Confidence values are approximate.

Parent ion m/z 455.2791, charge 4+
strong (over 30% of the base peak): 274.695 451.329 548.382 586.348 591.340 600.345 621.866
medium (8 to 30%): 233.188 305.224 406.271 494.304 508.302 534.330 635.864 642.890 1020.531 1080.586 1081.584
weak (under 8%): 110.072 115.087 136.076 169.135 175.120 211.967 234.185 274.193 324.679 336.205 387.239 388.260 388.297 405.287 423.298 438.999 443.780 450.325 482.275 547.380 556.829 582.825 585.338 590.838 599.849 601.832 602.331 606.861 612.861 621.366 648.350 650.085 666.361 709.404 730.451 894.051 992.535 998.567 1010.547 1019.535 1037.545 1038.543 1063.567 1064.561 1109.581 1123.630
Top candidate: [TMTpro]-TQPVREPSAPK[TMTpro] (very high)
Formula: C68[13C]14H138N18[15N]4O23
Intensity explained: 53%
Cleavages seen: 9 of 10
Source protein: Neural cell adhesion molecule 1 (Ncam1, P13595)
Assigned peaks:
274.695  y2(2+)
406.271  b1
443.780  b5(2+)
451.329  y1
482.275  internal PVRE
508.302  b6(2+)
534.330  b2
548.382  y2
556.829  b7(2+)
591.340  b8-H2O(2+)
600.345  b8(2+)
635.864  b9(2+)
642.890  y9(2+)
666.361  internal PVREPS
730.451  b4
998.567  b6-NH3

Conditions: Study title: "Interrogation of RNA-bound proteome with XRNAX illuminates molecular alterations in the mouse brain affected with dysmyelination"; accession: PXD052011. This sample is of Mus musculus origin. Sample conditions: material: whole brain. For digestion, trypsin was used. The instrument was Q Exactive HF-X, and the fragmentation method was HCD.